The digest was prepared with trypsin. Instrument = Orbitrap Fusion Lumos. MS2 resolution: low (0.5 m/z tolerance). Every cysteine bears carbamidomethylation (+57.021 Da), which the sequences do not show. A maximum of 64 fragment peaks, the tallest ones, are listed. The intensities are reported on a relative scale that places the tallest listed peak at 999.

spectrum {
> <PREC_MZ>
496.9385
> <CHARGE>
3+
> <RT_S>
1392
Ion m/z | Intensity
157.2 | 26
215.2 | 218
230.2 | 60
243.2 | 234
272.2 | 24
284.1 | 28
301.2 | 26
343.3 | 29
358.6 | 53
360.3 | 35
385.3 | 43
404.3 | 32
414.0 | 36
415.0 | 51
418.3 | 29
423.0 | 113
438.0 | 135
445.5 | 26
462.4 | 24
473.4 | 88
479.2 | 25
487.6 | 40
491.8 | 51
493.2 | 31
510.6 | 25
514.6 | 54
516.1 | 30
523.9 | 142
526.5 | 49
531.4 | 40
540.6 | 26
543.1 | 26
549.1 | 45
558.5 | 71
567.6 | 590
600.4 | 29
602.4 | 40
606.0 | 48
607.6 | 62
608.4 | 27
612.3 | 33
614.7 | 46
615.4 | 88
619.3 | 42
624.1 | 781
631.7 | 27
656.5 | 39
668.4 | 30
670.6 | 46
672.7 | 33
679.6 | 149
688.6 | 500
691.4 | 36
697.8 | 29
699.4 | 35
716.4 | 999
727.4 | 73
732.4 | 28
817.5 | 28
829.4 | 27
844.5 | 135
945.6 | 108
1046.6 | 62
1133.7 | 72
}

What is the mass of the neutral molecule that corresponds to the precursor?
In daltons, 1487.794, from (m/z − 1.00728) × 3.

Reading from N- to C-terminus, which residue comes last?
It is arginine (R).

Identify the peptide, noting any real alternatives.
IEISTTKPTNTQR, 99%

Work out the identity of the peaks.
y3 = 404.3; y5 = 619.3; y6 = 716.4; y7 = 844.5; y7++ = 423.0; y8 = 945.6; y8++ = 473.4; y9 = 1046.6; y9++ = 523.9; y10 = 1133.7; y10++ = 567.6; y11++ = 624.1; y12++ = 688.6; b2 = 243.2; y6-NH3 = 699.4; y12-H2O++ = 679.6; a2 = 215.2